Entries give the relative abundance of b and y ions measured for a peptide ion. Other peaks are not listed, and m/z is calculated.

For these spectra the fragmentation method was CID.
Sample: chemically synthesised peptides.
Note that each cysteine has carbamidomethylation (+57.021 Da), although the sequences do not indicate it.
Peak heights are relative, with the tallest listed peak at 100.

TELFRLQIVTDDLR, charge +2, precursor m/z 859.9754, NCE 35
288.203   42 y2 | 403.230   10 y3 | 501.293   1 b8(2+) | 518.257   1 y4 | 614.854   1 y10(2+)
619.305   2 y5 | 647.351   4 b5 | 688.388   2 y11(2+) | 716.378   2 b12(2+) | 718.373   5 y6
744.930   30 y12(2+) | 760.435   2 b6 | 772.920   1 b13(2+) | 809.452   2 y13(2+) | 831.457   14 y7
888.494   3 b7 | 959.516   4 y8 | 1001.578   4 b8 | 1072.600   9 y9 | 1100.646   6 b9
1201.694   8 b10 | 1316.721   26 b11 | 1431.748   100 b12 | 1544.832   5 b13

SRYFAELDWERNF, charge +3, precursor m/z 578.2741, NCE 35
280.129   3 y2 | 313.158   1 b5(2+) | 376.180   23 y5(2+) | 377.680   6 b6(2+) | 433.693   7 y6(2+)
434.222   27 b7(2+) | 436.230   20 y3 | 490.235   14 y7(2+) | 491.735   46 b8(2+) | 554.272   4 b4
554.757   4 y8(2+) | 565.273   26 y4 | 584.775   13 b9(2+) | 590.275   1 y9(2+) | 625.309   5 b5
649.296   27 b10(2+) | 727.347   35 b11(2+) | 745.341   2 y11(2+) | 751.352   21 y5 | 754.352   20 b6
784.368   100 b12(2+) | 866.379   15 y6 | 867.436   17 b7 | 979.463   2 y7 | 982.463   15 b8

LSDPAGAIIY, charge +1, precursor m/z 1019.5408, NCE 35
479.286   1 y4 | 484.240   1 b5 | 541.262   2 b6 | 612.299   22 b7 | 704.398   15 y7
725.383   87 b8 | 819.425   4 y8 | 838.467   100 b9

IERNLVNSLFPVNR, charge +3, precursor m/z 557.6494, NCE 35
175.119   1 y1 | 243.134   15 b2 | 289.162   2 y2 | 313.685   2 b5(2+) | 316.679   23 y5(2+)
363.219   6 b6(2+) | 373.221   2 y6(2+) | 388.230   6 y3 | 399.235   1 b3 | 416.737   5 y7(2+)
420.240   10 b7(2+) | 463.756   10 b8(2+) | 473.759   6 y8(2+) | 485.283   96 y4 | 513.278   5 b4
520.298   47 b9(2+) | 523.293   3 y9(2+) | 579.835   15 y10(2+) | 593.833   28 b10(2+) | 626.362   3 b5
632.352   100 y5 | 636.857   1 y11(2+) | 642.359   2 b11(2+) | 691.893   6 b12(2+) | 714.907   4 y12(2+)
725.430   12 b6 | 745.436   7 y6 | 748.915   1 b13(2+) | 779.428   2 y13(2+) | 832.468   6 y7
839.473   7 b7 | 926.505   5 b8 | 946.510   5 y8 | 1039.589   9 b9 | 1186.658   4 b10

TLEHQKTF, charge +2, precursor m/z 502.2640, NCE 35
166.086   10 y1 | 215.139   19 b2 | 267.134   29 y2 | 330.677   4 y5(2+) | 344.182   6 b3
369.201   7 b6(2+) | 395.229   32 y3 | 419.725   100 b7(2+) | 451.740   10 y7(2+) | 481.241   18 b4
523.287   14 y4 | 609.299   17 b5 | 660.346   31 y5 | 737.394   54 b6 | 789.389   32 y6
838.442   5 b7

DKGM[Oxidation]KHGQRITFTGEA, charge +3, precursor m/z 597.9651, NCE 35
219.098   4 y2 | 244.129   22 b2 | 276.119   4 y3 | 357.174   4 b6(2+) | 377.167   7 y4
385.684   4 b7(2+) | 447.738   7 y8(2+) | 448.186   7 b4 | 511.767   11 y9(2+) | 524.235   19 y5
527.764   15 b9(2+) | 540.278   100 y10(2+) | 576.281   81 b5 | 584.306   33 b10(2+) | 608.807   7 y11(2+)
625.283   4 y6 | 634.830   7 b11(2+) | 672.855   15 y12(2+) | 708.364   78 b12(2+) | 713.340   11 b6
738.367   11 y7 | 746.372   11 y13(2+) | 758.888   63 b13(2+) | 774.883   74 y14(2+) | 787.399   74 b14(2+)
838.930   7 y15(2+) | 851.920   100 b15(2+)